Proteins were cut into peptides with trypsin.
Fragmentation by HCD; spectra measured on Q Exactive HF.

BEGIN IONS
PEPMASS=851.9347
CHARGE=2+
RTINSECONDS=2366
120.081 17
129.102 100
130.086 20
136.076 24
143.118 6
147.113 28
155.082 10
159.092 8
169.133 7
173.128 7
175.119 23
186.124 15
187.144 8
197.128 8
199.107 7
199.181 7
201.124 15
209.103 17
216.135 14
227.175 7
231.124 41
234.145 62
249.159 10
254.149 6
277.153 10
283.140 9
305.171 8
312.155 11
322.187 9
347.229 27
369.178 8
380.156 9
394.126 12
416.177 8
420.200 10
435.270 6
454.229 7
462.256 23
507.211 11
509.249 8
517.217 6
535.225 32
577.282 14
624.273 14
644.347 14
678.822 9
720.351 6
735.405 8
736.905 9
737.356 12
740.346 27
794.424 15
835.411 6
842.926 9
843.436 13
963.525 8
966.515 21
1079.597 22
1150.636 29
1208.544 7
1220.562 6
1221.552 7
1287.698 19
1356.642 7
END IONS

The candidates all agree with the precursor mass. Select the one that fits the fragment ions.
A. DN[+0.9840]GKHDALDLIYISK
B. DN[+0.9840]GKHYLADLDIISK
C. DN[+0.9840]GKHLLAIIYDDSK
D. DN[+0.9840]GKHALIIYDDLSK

D, that is, DN[+0.9840]GKHALIIYDDLSK. Matched b and y ion counts: 11 for A, 11 for B, 10 for C and 20 for D.

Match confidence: near certain, 99%
Explained peaks:
y1 147.113
y2 234.145
y3 347.229
y4 462.256
y5 577.282
y6 740.346
y8 966.515
y9 1079.597
y10 1150.636
y11 1287.698
y11(2+) 644.347
y13(2+) 736.905
y14(2+) 794.424
b4 416.177
b6 624.273
b7 737.356
b7(2+) 369.178
b9 963.525
b12 1356.642
b12(2+) 678.822
y1-H2O 129.102
y1-NH3 130.086
y2-H2O 216.135
y7-H2O 835.411
b5-H2O 535.225
precursor-H2O(2+) 842.926
int LS-CO 173.128
int GK 186.124
int LI-CO 199.181
int LS 201.124
int HA 209.103
int LI 227.175
int IY-CO 249.159
int IY 277.153
int HAL 322.187
int YDD 394.126
int HALI 435.270
int IYDD 507.211
immonium Y 136.076